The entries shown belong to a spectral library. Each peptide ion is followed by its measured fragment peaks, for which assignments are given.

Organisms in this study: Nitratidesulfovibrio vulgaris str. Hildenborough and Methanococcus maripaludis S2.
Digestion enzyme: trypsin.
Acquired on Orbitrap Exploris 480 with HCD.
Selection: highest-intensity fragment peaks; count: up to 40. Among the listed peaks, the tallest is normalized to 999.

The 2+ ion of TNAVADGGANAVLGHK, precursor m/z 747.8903
123.2906 / 32
143.1181 / 52 = AV-28 internal
171.1132 / 45 = AV internal
216.0983 / 450 = b2
269.1252 / 35 = b3-18
284.1722 / 47 = y2
285.1552 / 36 = NAV internal
287.1354 / 909 = b3
341.1881 / 220
358.1668 / 34
358.2090 / 89 = a4
368.1943 / 35 = b4-18
369.1770 / 46 = b4-17
386.2044 / 178 = b4
412.2201 / 34
439.2326 / 25 = b5-18
440.2143 / 25 = b5-17
454.2785 / 174 = y4
457.2417 / 48 = b5
519.7723 / 26 = y11(2+)
553.3467 / 59 = y5
555.2936 / 56 = y12(2+)
572.2668 / 31 = b6
604.8245 / 52 = y13(2+)
624.3849 / 45 = y6
640.3443 / 66 = y14(2+)
730.3595 / 24
738.4305 / 76 = y7
738.8819 / 35 = prec-18(2+)
739.3785 / 49 = prec-17(2+)
809.4701 / 55 = y8
866.4875 / 105 = y9
923.5081 / 388 = y10
963.4652 / 50
1020.5246 / 35 = y11-18
1038.5344 / 489 = y11
1091.5632 / 72 = y12-18
1109.5723 / 999 = y12
1208.6416 / 219 = y13
1279.6774 / 95 = y14
Confidence in the match: high, 99%